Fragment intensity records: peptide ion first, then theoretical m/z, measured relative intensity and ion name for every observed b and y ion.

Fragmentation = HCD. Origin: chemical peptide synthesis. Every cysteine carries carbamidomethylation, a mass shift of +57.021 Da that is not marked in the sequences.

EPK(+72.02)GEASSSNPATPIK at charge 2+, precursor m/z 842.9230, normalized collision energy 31
147.113	39	y1
227.103	5	b2
260.197	7	y2
357.250	100	y3
427.219	22	b3
458.297	42	y4
601.307	12	y12^2
613.283	8	b5
626.387	44	y6
664.802	12	b13^2
684.320	8	b6
778.402	4	y15^2
827.462	19	y8
858.384	9	b8
914.494	22	y9
1001.526	94	y10
1072.563	90	y11
1201.606	14	y12
1227.549	7	b12
1258.627	69	y13
1458.743	13	y14

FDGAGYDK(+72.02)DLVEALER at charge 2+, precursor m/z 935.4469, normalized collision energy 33
175.119	76	y1
263.103	37	b2
304.162	16	y2
320.124	65	b3
417.246	19	y3
488.283	43	y4
617.325	62	y5
716.394	47	y6
829.478	60	y7
944.505	70	y8
1144.621	68	y9
1259.648	100	y10
1422.711	35	y11
1479.733	69	y12
1607.791	16	y14

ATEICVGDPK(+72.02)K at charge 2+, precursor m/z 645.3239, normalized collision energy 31
147.113	30	y1
173.092	24	b2
302.135	40	b3
347.229	10	y2
415.219	13	b4
444.282	100	y3
559.309	4	y4
575.249	1	b5
609.805	9	y10^2
616.330	55	y5
715.398	44	y6
731.339	3	b7
875.429	8	y7
943.419	1	b9
1117.556	1	y9

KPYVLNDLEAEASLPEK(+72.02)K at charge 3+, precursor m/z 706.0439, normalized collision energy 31
147.113	11	y1
195.113	1	b3^2
226.155	4	b2
287.166	6	y4^2
301.189	1	b5^2
343.708	3	y5^2
347.229	24	y2
358.211	1	b6^2
387.224	2	y6^2
389.218	5	b3
415.724	7	b7^2
472.266	2	b8^2
476.271	3	y3
487.264	1	y8^2
488.287	10	b4
522.782	5	y9^2
536.787	4	b9^2
572.306	4	b10^2
573.324	100	y4
601.371	10	b5
636.827	2	b11^2
686.408	14	y5
701.359	1	y12^2
715.414	2	b6
715.862	1	b13^2
773.440	27	y6
830.441	29	b7
844.477	25	y7
864.457	1	y15^2
943.525	13	b8
973.520	11	y8
985.509	1	b17^2
1044.557	9	y9
1072.567	18	b9
1143.604	12	b10
1173.600	3	y10
1272.647	1	b11
1343.684	1	b12
1430.716	1	b13
1543.800	1	b14

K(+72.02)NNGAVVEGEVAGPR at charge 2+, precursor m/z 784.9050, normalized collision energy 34
175.119	28	y1
272.172	100	y2
315.166	7	b2
429.209	14	b3
755.405	4	b7

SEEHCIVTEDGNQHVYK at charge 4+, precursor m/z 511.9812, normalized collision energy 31
147.113	100	y1
217.082	18	b2
310.176	41	y2
346.124	25	b3
394.706	6	y6^2
409.245	9	y3
423.217	23	y7^2
468.237	58	y12^3
480.730	53	y8^2
483.183	5	b4
521.580	4	y13^3
543.232	2	b9^2
546.227	21	b14^3
546.303	22	y4
567.267	10	y14^3
595.775	18	y10^2
643.214	19	b5
686.278	4	b12^2
756.298	40	b6
788.405	5	y6
818.836	6	b14^2
845.426	14	y7
850.396	9	y14^2
855.367	11	b7
868.371	2	b15^2
956.414	2	b8
960.453	22	y8
1085.457	2	b9
1089.496	3	y9
1190.544	1	y10

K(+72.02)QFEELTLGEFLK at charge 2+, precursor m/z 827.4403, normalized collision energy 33
147.113	39	y1
260.197	11	y2
329.182	100	b2
407.265	28	y3
476.250	31	b3
536.308	11	y4
593.329	56	y5
706.413	26	y6
807.461	37	y7
920.545	21	y8
1049.588	35	y9
1178.630	40	y10
1325.699	75	y11
1453.757	9	y12

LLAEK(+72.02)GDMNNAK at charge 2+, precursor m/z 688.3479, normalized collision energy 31
147.113	21	y1
218.150	7	y2
227.175	93	b2
298.213	27	b3
332.193	7	y3
400.213	2	b7^2
427.255	8	b4
446.236	14	y4
475.224	29	y8^2
539.745	5	y9^2
575.264	7	y10^2
577.276	27	y5
627.371	3	b5
631.806	5	y11^2
692.303	12	y6
749.325	100	y7
799.420	2	b7
949.441	55	y8
1078.483	32	y9
1149.521	68	y10
1158.546	1	b10
1262.604	6	y11